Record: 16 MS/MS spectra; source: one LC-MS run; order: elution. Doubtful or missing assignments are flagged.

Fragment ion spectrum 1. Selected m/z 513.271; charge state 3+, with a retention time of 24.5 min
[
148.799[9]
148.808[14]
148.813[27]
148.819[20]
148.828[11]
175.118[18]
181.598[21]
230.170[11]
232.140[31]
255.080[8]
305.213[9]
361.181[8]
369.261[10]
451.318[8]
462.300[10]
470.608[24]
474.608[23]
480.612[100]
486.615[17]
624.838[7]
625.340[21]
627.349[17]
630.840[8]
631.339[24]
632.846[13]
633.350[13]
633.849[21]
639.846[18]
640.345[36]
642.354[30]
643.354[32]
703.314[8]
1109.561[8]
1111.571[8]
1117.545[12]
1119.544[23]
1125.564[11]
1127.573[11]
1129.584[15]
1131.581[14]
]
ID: (tmtpro)-K(tmtpro)WSS(ph)EGR
Confidence: 0.55
Not ruled out: (tmtpro)-K(tmtpro)WS(ph)SEGR (prob. 0.25); other (prob. 0.20)
The doubt is over which residue is modified.
Observed mass: 1536.791 Da
Fragment assignments for the first candidate:
mz,ion
175.12,y1
232.14,y2
305.21,cleaved tag
361.18,y3
369.26,b1++
462.30,b2++
480.61,parent-H3PO4+++
703.31,y6-H3PO4

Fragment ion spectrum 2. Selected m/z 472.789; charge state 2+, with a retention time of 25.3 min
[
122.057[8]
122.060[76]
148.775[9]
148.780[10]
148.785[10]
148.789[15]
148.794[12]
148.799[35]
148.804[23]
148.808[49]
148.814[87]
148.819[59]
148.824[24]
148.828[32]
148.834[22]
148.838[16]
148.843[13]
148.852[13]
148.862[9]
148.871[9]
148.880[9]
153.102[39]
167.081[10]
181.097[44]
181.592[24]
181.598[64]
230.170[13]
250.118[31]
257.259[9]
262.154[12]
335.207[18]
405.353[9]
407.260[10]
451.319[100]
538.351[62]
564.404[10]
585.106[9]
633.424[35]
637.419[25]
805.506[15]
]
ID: unidentified
Observed mass: 943.563 Da

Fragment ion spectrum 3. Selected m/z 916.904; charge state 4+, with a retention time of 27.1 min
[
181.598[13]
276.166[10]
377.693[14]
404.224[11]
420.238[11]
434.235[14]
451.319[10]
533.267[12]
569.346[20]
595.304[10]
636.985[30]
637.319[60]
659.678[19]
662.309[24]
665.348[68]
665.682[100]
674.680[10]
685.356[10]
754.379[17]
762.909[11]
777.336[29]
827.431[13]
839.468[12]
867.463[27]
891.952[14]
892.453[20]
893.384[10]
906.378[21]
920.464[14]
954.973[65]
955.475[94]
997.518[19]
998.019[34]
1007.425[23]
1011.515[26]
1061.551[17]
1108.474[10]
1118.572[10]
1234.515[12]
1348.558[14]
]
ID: (tmtpro)-K(tmtpro)REDEEEEEGS(ph)IVNGS(ph)TTEDEEQTR
Confidence: 0.95
Monoisotopic mass: 3663.5959 Da | Organism: Mus musculus | Observed mass: 3663.587 Da
Fragment assignments:
mz,ion
276.17,y2
404.22,y3
533.27,y4
569.35,b4++
662.31,y5
762.91,b7++
777.34,y6
827.43,b8++
891.95,b9++
892.45,b9++ 13C
906.38,y7
920.46,b10++
954.97,b11-H3PO4++
955.48,b11-H3PO4++ 13C
1007.43,y8
1011.52,b12-H3PO4++
1108.47,y9
1234.52,y11-H3PO4
1348.56,y12-H3PO4

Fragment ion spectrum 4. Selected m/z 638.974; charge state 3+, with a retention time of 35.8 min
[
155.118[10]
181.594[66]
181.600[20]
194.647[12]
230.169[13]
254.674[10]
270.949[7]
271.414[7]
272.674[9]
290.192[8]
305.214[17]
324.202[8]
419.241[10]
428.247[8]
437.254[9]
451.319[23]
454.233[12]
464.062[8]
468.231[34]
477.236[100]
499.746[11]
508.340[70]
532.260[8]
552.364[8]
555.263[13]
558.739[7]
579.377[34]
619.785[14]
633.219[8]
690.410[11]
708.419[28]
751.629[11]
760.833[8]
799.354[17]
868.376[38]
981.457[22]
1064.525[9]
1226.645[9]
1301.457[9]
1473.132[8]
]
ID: no confident match
Observed mass: 1913.900 Da

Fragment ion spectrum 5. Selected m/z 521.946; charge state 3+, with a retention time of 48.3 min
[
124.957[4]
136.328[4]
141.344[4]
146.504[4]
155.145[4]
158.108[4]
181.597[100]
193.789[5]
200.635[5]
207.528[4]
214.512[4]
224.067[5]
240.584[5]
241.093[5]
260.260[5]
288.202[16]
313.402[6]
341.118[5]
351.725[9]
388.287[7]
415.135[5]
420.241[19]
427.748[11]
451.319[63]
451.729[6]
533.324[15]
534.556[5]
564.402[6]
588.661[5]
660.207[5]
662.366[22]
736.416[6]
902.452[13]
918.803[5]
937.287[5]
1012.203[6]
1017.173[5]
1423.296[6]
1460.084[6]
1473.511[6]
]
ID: (tmtpro)-DLEGNS(ph)LK(tmtpro)
Confidence: 0.75
Not ruled out: other (prob. 0.25)
Observed mass: 1562.816 Da
Fragment assignments:
mz,ion
420.24,b1
451.32,y1
533.32,b2
564.40,y2
662.37,b3

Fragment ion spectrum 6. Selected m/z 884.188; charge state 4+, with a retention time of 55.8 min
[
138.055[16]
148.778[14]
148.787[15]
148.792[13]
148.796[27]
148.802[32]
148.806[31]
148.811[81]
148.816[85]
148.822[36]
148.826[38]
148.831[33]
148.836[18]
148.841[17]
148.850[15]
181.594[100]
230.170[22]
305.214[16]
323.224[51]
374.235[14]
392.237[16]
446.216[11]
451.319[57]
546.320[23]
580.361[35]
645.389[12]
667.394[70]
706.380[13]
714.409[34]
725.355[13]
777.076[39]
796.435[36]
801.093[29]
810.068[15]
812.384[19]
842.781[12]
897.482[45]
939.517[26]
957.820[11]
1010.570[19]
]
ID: no confident match
Observed mass: 3532.723 Da

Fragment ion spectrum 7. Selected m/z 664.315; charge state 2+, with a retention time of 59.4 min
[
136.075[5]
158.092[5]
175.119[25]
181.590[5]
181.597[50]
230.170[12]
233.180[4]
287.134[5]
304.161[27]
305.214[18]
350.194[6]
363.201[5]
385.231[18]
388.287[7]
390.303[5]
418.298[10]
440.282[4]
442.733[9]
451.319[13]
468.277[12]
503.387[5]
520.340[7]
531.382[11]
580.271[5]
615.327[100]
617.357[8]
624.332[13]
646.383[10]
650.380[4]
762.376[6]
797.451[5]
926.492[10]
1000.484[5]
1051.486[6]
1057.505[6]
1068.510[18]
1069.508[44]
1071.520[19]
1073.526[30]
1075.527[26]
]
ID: (tmtpro)-YIS(ph)FEER
Confidence: 0.90
Monoisotopic mass: 1326.6182 Da | Organism: Mus musculus | Observed mass: 1326.615 Da
Fragment assignments:
mz,ion
136.08,immonium Y
158.09,y1-NH3
175.12,y1
287.13,y2-NH3
304.16,y2
305.21,cleaved tag
440.28,a1
468.28,b1
580.27,y4
615.33,parent-H3PO4++
650.38,b3-H3PO4
762.38,y6-H3PO4
797.45,b4-H3PO4
926.49,b5-H3PO4

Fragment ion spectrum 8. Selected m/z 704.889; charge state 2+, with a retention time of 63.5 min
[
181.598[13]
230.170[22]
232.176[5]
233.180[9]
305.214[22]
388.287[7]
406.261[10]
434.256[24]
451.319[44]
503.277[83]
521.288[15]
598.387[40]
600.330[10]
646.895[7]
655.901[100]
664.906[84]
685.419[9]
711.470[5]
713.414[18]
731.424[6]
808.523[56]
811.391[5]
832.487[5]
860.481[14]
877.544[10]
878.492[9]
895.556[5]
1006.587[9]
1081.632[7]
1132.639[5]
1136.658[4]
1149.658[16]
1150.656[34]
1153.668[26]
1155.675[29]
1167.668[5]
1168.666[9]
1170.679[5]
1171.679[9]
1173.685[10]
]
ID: (tmtpro)-TSM(ox)GNFK(tmtpro)
Confidence: 0.50
Not ruled out: other (prob. 0.50)
Observed mass: 1407.763 Da
Fragment assignments:
mz,ion
305.21,cleaved tag
406.26,b1
451.32,y1
598.39,y2
811.39,b5

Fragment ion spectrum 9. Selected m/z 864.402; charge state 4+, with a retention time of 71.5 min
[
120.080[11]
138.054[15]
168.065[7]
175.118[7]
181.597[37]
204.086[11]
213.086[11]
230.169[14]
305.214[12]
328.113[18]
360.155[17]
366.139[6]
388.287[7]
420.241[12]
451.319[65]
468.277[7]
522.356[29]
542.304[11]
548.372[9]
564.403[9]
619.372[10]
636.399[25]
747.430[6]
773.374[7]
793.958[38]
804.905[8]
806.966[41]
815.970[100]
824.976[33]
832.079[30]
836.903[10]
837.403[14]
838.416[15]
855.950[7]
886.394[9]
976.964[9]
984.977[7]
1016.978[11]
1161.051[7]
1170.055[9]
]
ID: (tmtpro)-M(ox)GQAGS(ph)TISNSHAQPFDFPDDSQNAK(tmtpro)
Confidence: 0.30
Not ruled out: (tmtpro)-M(ox)GQAGSTISNS(ph)HAQPFDFPDDSQNAK(tmtpro) (prob. 0.10); (tmtpro)-M(ox)GQAGSTIS(ph)NSHAQPFDFPDDSQNAK(tmtpro) (prob. 0.10); (tmtpro)-M(ox)GQAGST(ph)ISNSHAQPFDFPDDSQNAK(tmtpro) (prob. 0.10); other (prob. 0.40)
The doubt is over which residue is modified.
Observed mass: 3453.579 Da
Fragment assignments for the first candidate:
mz,ion
120.08,immonium F
305.21,cleaved tag
328.11,internal PDD
360.16,internal PFD
451.32,y1
522.36,y2
619.37,y3-NH3
636.40,y3
747.43,y4-NH3
836.90,b14-H3PO4++
837.40,b14-H3PO4++ 13C

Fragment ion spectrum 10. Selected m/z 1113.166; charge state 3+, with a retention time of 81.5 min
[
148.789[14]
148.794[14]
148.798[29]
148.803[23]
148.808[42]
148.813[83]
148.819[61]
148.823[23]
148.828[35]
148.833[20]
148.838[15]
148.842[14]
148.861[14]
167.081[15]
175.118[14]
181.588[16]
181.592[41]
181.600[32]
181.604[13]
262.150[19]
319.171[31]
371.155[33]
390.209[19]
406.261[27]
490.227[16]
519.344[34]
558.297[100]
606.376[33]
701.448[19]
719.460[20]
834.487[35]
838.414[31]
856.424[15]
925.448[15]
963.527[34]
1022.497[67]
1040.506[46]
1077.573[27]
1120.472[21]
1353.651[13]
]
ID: (tmtpro)-TISIDENM(ox)EPSPTGDFYPS(ph)PNSPAAGSR
Confidence: 0.50
Not ruled out: (tmtpro)-TISIDENM(ox)EPSPTGDFYPSPNS(ph)PAAGSR (prob. 0.45)
The doubt is over which residue is modified.
Observed mass: 3336.476 Da
Fragment assignments for the first candidate:
mz,ion
175.12,y1
262.15,y2
319.17,y3
371.16,internal PTGD
390.21,y4
406.26,b1
519.34,b2
558.30,y6
606.38,b3
701.45,b4-H2O
719.46,b4
834.49,b5
838.41,y9-H2O
856.42,y9
925.45,y10-H3PO4
963.53,b6
1022.50,y11-H3PO4
1077.57,b7
1120.47,y11
1353.65,b9

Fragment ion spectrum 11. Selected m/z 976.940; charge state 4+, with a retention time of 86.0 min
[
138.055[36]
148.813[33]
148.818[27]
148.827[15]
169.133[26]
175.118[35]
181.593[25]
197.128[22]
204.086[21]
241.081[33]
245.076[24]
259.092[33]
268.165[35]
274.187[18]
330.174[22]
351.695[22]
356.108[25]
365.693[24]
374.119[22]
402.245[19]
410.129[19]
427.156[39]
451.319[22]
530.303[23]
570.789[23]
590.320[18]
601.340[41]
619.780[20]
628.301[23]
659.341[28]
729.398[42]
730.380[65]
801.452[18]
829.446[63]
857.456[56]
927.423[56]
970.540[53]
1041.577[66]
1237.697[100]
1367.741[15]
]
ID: (tmtpro)-GNNS(ph)AVGS(ph)NADLTIEEDEEEEPVALQQAQQVR
Confidence: 0.75
Not ruled out: (tmtpro)-GNNS(ph)AVGSNADLT(ph)IEEDEEEEPVALQQAQQVR (prob. 0.10)
The doubt is over which residue is modified.
Organism: Mus musculus | Observed mass: 3903.731 Da
Fragment assignments for the first candidate:
mz,ion
169.13,internal PV-CO
175.12,y1
197.13,internal PV
241.08,internal EE-H2O
245.08,internal ED
259.09,internal EE
268.17,internal PVA
274.19,y2
356.11,internal EED-H2O
374.12,internal EED
402.25,y3
530.30,y4
590.32,b3
601.34,y5
659.34,b4-H3PO4
729.40,y6
730.38,b5-H3PO4
829.45,b6-H3PO4
857.46,y7
927.42,b6
970.54,y8
1041.58,y9
1237.70,y11

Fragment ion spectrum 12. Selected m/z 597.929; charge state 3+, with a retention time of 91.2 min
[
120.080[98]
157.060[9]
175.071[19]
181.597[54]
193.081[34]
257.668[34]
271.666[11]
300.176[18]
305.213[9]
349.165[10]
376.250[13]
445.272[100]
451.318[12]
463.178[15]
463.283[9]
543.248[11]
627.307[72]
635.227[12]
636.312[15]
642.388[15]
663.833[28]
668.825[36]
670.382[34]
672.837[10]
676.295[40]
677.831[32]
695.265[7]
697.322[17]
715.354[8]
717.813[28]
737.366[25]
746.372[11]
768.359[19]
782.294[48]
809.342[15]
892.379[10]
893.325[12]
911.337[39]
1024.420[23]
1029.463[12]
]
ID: (tmtpro)-AS(ph)PGPSSGMMGGTDR
Confidence: 0.45
Not ruled out: other (prob. 0.55)
Observed mass: 1790.765 Da
Fragment assignments:
mz,ion
305.21,cleaved tag
376.25,b1
445.27,b2-H3PO4
543.25,b2
697.32,b4

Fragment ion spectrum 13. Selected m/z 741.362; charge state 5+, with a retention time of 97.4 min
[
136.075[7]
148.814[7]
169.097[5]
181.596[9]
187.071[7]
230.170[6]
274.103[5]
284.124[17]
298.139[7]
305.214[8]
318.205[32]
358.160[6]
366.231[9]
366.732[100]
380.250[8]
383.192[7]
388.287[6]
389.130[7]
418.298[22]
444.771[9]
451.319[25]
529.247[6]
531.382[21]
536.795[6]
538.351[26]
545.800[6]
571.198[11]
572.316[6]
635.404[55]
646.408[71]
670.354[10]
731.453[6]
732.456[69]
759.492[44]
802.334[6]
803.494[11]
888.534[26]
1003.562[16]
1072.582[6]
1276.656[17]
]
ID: (tmtpro)-LIDLEDSADVGEQPGEVGYSGS(ph)PAEAPPSK(tmtpro)
Confidence: 0.60
Not ruled out: (tmtpro)-LIDLEDSADVGEQPGEVGYS(ph)GSPAEAPPSK(tmtpro) (prob. 0.15); (tmtpro)-LIDLEDSADVGEQPGEVGY(ph)SGSPAEAPPSK(tmtpro) (prob. 0.05); other (prob. 0.20)
The doubt is over which residue is modified.
Organism: Mus musculus | Observed mass: 3701.774 Da
Fragment assignments for the first candidate:
mz,ion
136.08,immonium Y
169.10,internal PA
187.07,internal AD
274.10,internal DSA
284.12,internal PGE
298.14,internal PAE
305.21,cleaved tag
318.21,y3++
358.16,internal DLE
366.73,y4++
383.19,internal PGEV
389.13,internal DSAD
418.30,b1
451.32,y1
531.38,b2
538.35,y2
635.40,y3
646.41,b3
732.46,y4
759.49,b4
803.49,y5
888.53,b5
1003.56,b6
1072.58,b7-H2O
1276.66,b9

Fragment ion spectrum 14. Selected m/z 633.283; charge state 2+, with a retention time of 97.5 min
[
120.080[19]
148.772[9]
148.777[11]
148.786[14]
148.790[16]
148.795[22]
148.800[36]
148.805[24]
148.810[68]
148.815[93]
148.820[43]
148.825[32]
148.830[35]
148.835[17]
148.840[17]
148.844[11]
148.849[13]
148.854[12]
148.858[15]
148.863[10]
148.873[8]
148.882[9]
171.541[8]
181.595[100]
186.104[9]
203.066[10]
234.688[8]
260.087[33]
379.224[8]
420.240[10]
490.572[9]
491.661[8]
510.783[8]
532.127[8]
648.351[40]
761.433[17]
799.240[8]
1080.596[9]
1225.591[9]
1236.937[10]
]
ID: unidentified
Observed mass: 1264.551 Da

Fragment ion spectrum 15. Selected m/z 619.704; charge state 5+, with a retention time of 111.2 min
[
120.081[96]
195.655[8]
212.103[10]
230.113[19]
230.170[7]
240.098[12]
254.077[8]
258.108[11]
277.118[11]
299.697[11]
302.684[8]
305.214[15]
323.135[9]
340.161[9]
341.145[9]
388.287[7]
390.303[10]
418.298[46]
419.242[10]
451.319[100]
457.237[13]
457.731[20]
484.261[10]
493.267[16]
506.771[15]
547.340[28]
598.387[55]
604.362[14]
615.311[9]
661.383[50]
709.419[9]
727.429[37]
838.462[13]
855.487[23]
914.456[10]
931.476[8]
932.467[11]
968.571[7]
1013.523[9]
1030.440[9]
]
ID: (tmtpro)-IEGGSS(ph)NVFSMFEQTQIQEFK(tmtpro)
Confidence: 0.45
Not ruled out: (tmtpro)-IEGGS(ph)SNVFSMFEQTQIQEFK(tmtpro) (prob. 0.35); (tmtpro)-IEGGSSNVFS(ph)MFEQTQIQEFK(tmtpro) (prob. 0.15); (tmtpro)-IEGGSSNVFSMFEQT(ph)QIQEFK(tmtpro) (prob. 0.05)
The doubt is over which residue is modified.
Observed mass: 3093.484 Da
Fragment assignments for the first candidate:
mz,ion
120.08,immonium F
212.10,internal QT-H2O
230.11,internal QT
240.10,internal EQ-H2O
258.11,internal EQ
277.12,internal FE
299.70,y2++
305.21,cleaved tag
390.30,a1
418.30,b1
419.24,y4-H2O++
451.32,y1
547.34,b2
598.39,y2
604.36,b3
661.38,b4
709.42,y3-H2O
727.43,y3
838.46,y4-NH3
855.49,y4
931.48,b7-H3PO4
968.57,y5

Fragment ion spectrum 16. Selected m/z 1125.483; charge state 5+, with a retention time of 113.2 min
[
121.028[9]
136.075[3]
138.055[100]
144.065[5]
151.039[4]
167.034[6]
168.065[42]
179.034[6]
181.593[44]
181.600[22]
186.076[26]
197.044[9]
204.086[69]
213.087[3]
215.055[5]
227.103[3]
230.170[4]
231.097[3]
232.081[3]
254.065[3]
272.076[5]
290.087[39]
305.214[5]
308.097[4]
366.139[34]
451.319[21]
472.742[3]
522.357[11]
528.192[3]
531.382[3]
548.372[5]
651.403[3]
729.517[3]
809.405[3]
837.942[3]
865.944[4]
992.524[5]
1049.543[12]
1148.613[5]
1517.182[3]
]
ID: no peptide assigned
Observed mass: 5622.379 Da

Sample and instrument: The sample was sourced from Mus musculus. Sample details: strain: Collaborative Cross strains (mixed in multiplex); material: heart; treatment: fasted 6 hours; extract: Fe-NTA phosphopeptide enrichment; multiplexed samples: male and female mice of 58 Collaborative Cross strains plus pooled reference. Proteolytic enzyme: trypsin. The method of fragmentation was HCD.